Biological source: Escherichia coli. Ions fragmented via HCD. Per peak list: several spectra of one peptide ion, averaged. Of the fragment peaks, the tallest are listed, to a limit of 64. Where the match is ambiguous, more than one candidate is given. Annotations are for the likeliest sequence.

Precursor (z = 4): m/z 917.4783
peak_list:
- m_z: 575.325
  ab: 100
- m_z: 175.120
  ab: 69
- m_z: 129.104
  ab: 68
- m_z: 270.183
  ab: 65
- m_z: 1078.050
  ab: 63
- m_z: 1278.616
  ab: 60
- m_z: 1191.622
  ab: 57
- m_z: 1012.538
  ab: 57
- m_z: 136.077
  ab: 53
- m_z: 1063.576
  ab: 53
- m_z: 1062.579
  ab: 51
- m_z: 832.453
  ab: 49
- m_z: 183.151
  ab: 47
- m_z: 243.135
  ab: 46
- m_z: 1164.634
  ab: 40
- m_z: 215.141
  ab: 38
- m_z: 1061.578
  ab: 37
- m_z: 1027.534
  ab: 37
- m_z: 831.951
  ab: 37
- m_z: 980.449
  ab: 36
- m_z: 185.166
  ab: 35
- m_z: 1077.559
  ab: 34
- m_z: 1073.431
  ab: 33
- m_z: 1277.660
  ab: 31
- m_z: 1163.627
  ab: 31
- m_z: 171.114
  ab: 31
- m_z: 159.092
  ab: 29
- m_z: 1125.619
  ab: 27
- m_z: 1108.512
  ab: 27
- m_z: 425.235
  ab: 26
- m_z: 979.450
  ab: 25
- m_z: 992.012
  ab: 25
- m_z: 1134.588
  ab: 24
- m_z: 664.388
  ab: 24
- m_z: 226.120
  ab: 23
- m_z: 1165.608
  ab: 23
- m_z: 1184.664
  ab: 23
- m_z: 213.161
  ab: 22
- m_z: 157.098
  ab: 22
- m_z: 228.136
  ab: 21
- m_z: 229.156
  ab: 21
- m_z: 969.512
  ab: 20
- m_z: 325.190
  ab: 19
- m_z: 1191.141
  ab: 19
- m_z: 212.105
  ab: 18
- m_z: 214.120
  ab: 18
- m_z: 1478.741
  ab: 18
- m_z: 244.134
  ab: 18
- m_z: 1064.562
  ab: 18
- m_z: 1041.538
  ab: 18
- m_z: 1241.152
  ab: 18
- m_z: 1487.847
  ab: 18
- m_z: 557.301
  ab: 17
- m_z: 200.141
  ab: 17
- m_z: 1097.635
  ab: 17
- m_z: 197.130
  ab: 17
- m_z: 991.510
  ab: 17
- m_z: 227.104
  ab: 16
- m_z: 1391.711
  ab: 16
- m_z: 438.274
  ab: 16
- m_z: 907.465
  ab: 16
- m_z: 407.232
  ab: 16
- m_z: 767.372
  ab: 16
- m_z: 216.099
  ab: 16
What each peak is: 159.092 = W immonium | 175.120 = y1 | 214.120 = y5^3+ | 1012.538 = y8 | 1041.538 = y18^2+ | 1125.619 = y9
Best match: VN[Deamidated]ATTGQPLSFELLLPASSNSQWVLPFQHSLQR [uncertain]; alternatively VNATTGQPLSFELLLPASSN[Deamidated]SQWVLPFQHSLQR [outside chance]
The fragments leave the site open.